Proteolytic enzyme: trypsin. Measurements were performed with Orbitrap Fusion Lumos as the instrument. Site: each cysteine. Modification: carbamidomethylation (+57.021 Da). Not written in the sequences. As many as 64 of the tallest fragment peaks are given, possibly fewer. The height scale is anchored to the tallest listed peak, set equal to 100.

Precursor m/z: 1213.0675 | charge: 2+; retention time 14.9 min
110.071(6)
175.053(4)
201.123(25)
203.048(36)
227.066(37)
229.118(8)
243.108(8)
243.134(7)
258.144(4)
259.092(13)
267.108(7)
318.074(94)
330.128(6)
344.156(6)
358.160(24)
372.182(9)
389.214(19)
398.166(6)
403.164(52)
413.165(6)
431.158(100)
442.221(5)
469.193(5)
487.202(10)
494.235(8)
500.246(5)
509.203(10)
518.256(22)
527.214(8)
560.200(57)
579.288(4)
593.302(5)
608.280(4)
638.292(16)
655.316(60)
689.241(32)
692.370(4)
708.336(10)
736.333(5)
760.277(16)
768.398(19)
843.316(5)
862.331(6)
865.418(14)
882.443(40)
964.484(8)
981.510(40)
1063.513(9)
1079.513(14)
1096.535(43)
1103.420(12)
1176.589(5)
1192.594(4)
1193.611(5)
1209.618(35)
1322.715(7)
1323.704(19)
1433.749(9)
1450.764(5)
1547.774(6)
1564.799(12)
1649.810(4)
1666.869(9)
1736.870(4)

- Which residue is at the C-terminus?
  Lysine (K)

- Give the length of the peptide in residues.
  It has 20 residues.

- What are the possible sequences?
  1) (ac)-CDIEEATNQLLDVNLHENQK - firm, 99%

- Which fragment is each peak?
  110.07 → immonium H
175.05 → a1
201.12 → DI-CO internal
203.05 → b1
229.12 → DI internal
243.11 → NQ internal
243.13 → IE internal
258.14 → y2-NH3
259.09 → EE internal
267.11 → HE internal
318.07 → b2
330.13 → EEA internal
344.16 → TNQ internal
358.16 → DIE internal
372.18 → y3-NH3
389.21 → y3
403.16 → a3
431.16 → b3
487.20 → DIEE internal
494.24 → NLHE internal
500.25 → y4-H2O
518.26 → y4
560.20 → b4
638.29 → y5-NH3
655.32 → y5
689.24 → b5
760.28 → b6
768.40 → y6
843.32 → b7-H2O
865.42 → y7-NH3
882.44 → y7
964.48 → y8-NH3
981.51 → y8
1079.51 → y9-NH3
1096.54 → y9
1103.42 → b9
1192.59 → y10-NH3
1209.62 → y10
1322.72 → y11
1433.75 → y12-NH3
1450.76 → y12
1547.77 → y13-NH3
1564.80 → y13
1736.87 → y15

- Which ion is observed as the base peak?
  For m/z 431.158, the assignment is b3: the first 3 residues (CDI), charge 1+.